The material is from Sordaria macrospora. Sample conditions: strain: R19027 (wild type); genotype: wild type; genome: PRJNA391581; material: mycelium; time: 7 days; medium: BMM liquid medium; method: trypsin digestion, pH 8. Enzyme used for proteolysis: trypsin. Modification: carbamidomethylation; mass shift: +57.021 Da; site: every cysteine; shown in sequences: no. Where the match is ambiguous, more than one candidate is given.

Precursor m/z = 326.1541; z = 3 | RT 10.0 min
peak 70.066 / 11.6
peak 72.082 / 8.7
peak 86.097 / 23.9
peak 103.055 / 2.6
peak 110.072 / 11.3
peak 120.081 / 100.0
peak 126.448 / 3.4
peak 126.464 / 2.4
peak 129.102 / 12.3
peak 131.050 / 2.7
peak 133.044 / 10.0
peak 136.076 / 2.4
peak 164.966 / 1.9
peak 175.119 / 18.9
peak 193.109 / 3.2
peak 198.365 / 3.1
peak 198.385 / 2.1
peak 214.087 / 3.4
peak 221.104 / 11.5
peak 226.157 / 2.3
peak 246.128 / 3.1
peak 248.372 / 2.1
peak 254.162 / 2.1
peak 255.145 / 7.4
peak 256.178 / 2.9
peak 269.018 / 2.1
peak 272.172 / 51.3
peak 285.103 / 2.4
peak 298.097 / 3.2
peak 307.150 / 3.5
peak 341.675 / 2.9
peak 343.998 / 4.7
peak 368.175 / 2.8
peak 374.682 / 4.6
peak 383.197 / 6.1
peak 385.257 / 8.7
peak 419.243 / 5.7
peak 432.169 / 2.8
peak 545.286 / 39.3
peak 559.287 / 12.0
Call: FM(+15.99)HCLPR
Confidence: 0.99
Also possible: none
Molecular formula: C42H65N13O10S2; Precursor error: -1.4 ppm; Bonds covered: 5 of 6; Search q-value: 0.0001; Taxon: Sordaria macrospora; Residues the ladder does not order: F1-M2
Fragment annotation: 70.07: imm P, 86.10: imm L/I, 110.07: imm H, 120.08: imm F, 133.04: imm C(cam), 175.12: y1, 254.16: y2-H2O, 255.15: y2-NH3, 272.17: y2, 285.10: int(M(+15.99)H), 298.10: int(HC), 341.68: y5²⁺, 385.26: y3, 432.17: b3, 545.29: y4